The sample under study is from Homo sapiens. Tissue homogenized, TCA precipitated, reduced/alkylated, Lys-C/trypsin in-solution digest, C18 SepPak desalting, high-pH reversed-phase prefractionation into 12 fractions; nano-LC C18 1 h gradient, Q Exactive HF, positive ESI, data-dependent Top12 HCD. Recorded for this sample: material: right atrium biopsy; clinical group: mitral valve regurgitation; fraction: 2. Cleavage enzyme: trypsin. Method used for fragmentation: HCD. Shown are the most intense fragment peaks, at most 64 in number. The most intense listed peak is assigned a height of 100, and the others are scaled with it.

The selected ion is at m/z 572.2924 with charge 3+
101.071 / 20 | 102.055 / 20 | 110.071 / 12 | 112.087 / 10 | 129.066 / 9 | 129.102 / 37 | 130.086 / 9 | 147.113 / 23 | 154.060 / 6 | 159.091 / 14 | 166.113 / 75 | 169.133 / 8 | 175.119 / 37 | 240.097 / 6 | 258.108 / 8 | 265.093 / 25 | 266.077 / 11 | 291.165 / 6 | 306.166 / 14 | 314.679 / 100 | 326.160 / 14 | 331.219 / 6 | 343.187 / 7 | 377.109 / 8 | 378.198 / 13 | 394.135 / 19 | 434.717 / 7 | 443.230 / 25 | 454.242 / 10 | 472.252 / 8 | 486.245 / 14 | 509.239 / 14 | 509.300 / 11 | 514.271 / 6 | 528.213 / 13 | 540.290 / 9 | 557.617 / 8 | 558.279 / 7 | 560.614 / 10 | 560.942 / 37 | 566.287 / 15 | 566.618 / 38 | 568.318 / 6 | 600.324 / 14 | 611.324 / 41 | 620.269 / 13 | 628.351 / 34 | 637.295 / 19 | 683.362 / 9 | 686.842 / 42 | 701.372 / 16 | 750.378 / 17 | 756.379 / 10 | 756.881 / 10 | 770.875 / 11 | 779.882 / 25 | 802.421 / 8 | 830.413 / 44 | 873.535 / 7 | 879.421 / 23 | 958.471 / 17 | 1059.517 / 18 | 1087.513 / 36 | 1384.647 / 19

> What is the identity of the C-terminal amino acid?
The residue is arginine (R).

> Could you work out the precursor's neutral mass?
Using (m/z − 1.00728) × 3, the mass is 1713.855 Da.

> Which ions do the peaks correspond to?
175.119 y1
331.219 y2
166.113 y2 2+
628.351 y5
314.679 y5 2+
443.230 y7 2+
558.279 y9 2+
686.842 y12 2+
343.187 b2
600.324 b5
701.372 b6
830.413 b7
958.471 b8
1087.513 b9
1384.647 b12
770.875 b13 2+
514.271 y4-NH3
611.324 y5-NH3
306.166 y5-NH3 2+
434.717 y7-NH3 2+
756.379 y13-NH3 2+
326.160 b2-NH3
683.362 b6-H2O
802.421 a7
1059.517 a9
566.287 prec-H2O 3+
566.618 prec-NH3 3+
240.097 int(EQ-H2O)
258.108 int(EQ)
454.242 int(PAER)
101.071 imm. Q
102.055 imm. E
112.087 imm. R-NH3
159.091 imm. W
756.881 y13-NH3 2+ iso1

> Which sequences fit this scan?
WRGSLTEQEPAERR
Chance of being right: 0.99

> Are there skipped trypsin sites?
2 altogether: after R2 and R13.

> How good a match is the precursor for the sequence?
Error in ppm: +0.4 (calculated m/z 572.2922).